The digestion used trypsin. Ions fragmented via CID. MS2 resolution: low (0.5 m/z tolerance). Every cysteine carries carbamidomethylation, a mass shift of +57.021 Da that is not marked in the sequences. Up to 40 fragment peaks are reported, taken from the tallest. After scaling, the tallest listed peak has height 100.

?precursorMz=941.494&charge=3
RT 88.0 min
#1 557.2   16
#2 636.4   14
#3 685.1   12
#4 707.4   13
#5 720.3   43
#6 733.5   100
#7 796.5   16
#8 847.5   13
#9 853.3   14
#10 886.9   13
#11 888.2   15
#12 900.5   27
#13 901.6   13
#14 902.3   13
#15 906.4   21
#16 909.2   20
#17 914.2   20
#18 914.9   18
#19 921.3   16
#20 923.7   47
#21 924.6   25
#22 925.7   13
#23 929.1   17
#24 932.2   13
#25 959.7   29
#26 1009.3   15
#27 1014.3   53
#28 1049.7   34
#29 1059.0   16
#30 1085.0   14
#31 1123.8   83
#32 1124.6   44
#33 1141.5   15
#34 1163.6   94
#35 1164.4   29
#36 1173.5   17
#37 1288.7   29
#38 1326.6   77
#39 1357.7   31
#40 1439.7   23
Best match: DLVAAALAAGEFDLPPPPPAPAAEEPAPK (90%)
Modified residues: none
Chemical formula: C130H200N30O40
Backbone bonds with an ion: 8 of 28
Fragment assignments: y15^2+ = 733.5, y20^2+ = 1014.3, y21^2+ = 1049.7, b14 = 1357.7, y27-H2O^2+ = 1288.7, b9 = 796.5, y18^2+ = 921.3, y23^2+ or b24^2+ = 1141.5, y22^2+ = 1085.0, b7-H2O or y13^2+ = 636.4, b10 = 853.3, y17^2+ = 847.5, b8-H2O = 707.4, y14^2+ = 685.1